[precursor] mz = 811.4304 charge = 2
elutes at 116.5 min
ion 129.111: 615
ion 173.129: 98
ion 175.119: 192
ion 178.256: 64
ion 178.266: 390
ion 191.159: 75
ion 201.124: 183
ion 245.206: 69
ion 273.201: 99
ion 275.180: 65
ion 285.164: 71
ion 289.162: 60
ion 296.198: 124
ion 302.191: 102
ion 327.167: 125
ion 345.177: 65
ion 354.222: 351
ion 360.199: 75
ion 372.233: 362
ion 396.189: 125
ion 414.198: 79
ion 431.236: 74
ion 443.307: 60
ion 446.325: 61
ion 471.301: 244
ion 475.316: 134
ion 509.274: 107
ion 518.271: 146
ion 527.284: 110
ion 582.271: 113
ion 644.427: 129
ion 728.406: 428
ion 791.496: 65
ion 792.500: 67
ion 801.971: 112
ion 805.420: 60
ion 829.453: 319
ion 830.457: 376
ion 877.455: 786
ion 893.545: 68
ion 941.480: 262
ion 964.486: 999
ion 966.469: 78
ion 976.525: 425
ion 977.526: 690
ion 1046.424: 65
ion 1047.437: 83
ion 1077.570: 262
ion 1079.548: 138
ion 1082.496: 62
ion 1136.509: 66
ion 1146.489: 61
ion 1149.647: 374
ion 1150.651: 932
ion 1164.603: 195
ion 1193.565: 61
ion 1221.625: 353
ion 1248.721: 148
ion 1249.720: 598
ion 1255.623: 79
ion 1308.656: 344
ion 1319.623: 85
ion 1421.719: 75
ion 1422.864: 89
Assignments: a2 = 173.129; y1 = 175.119; b2 = 201.124; b3-18 = 296.198; int SLSG = 345.177; b6-18 = 527.284; y7 = 877.455; y8 = 964.486; y9 = 1077.570; y10 = 1164.603; y11 = 1221.625; y12 = 1308.656
Best candidate: ISLSGSISPSYINQR
P(correct): 99%
Mods: none | Calculated mass: 1620.8471 Da | Precursor error: -0.5 ppm | Share of listed intensity explained: 28% | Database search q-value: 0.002 | Precursor neutral mass: 1620.846 Da | Peptide ends: one end was not made by the enzyme | Stretches of unproven order: I1-S2, P9-Q14

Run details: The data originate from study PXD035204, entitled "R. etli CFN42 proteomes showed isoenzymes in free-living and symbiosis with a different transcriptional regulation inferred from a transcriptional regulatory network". The sample comes from Rhizobium etli CFN 42. enzyme=trypsin. Data were collected with HCD fragmentation on LTQ.